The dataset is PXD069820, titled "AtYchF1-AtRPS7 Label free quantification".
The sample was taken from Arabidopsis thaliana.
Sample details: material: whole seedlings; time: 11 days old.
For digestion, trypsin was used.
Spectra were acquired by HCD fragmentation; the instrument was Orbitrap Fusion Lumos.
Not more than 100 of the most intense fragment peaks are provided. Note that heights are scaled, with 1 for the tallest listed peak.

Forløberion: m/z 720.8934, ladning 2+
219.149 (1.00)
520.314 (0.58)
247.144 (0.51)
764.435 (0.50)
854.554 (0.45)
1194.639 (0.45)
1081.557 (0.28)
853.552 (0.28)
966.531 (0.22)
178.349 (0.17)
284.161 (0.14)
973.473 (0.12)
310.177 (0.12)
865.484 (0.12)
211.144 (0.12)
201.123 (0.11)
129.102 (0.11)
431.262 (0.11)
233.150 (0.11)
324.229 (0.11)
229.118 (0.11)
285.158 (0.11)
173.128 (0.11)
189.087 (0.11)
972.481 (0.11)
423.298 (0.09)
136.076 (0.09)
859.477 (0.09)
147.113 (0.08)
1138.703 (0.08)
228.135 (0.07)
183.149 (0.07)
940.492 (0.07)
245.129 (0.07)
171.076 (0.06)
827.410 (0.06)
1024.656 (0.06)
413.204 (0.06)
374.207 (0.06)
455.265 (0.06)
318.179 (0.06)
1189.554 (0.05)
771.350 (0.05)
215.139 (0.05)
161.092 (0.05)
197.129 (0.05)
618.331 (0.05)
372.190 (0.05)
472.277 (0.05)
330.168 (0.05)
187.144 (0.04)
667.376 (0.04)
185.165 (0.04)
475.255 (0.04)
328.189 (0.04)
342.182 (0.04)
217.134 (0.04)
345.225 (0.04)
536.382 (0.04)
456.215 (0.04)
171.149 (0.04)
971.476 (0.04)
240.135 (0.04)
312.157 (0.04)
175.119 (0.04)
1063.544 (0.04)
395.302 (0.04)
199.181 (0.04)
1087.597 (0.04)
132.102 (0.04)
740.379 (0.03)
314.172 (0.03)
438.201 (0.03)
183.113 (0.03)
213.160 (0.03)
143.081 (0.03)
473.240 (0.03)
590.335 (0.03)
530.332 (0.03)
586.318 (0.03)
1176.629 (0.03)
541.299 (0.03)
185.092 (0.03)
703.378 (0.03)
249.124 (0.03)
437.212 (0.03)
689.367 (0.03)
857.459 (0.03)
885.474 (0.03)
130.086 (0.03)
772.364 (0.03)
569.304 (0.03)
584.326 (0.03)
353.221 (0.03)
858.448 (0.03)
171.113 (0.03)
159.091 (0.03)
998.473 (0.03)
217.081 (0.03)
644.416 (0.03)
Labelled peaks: y1-H2O = 129.102 | y1-NH3 = 130.086 | immonium Y = 136.076 | y1 = 147.113 | PL-CO internal = 183.149 | VL-CO internal = 185.165 | DT-CO internal = 189.087 | LD-CO internal = 201.123 | PL internal = 211.144 | VL internal = 213.160 | DT internal = 217.081 | PF-CO internal = 217.134 | a2 = 219.149 | LD internal = 229.118 | PF internal = 245.129 | b2 = 247.144 | y2 = 310.177 | LDT-H2O internal = 312.157 | VLD internal = 328.189 | LDT internal = 330.168 | PFP internal = 342.182 | y6-NH3++ = 374.207 | PFPL internal = 455.265 | b4 = 475.255 | y4 = 520.314 | PFPLY internal = 618.331 | y5 = 667.376 | y6 = 764.435 | y7 = 865.484 | y8 = 966.531 | y9-H2O = 1063.544 | y9 = 1081.557 | y10-H2O = 1176.629 | y10 = 1194.639
Leading candidate: FVLDTTPFPLYK, probability 0.99
Mods: none
Explained intensity: 56%
Observed mass: 1439.772 Da
Cleavage: one end was not made by the enzyme